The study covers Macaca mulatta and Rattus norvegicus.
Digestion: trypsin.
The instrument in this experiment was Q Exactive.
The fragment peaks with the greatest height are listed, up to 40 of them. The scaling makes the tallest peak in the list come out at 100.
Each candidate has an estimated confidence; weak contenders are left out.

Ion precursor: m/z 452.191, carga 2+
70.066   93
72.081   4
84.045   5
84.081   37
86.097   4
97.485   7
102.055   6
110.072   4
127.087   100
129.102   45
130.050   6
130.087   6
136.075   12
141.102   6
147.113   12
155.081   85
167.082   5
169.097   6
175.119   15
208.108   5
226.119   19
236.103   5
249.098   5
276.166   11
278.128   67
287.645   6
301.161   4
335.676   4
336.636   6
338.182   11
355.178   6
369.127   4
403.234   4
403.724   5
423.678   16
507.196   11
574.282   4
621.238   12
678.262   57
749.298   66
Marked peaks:
  70.066 Imm-P
  127.087 a2
  141.102 int. PA-CO
  155.081 b2
  169.097 int. PA
  175.119 y1
  208.108 b3-H2O
  226.119 b3
  278.128 y2
  423.678 y8++
  507.196 y4
  621.238 y5
  678.262 y6
  749.298 y7
Ranked matches:
1. GPAGNNDCR | 0.99
Molecular formula: C33H54N14O14S; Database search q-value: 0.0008; Observed mass: 902.367 Da; Residues whose order the peaks leave open: N6-D7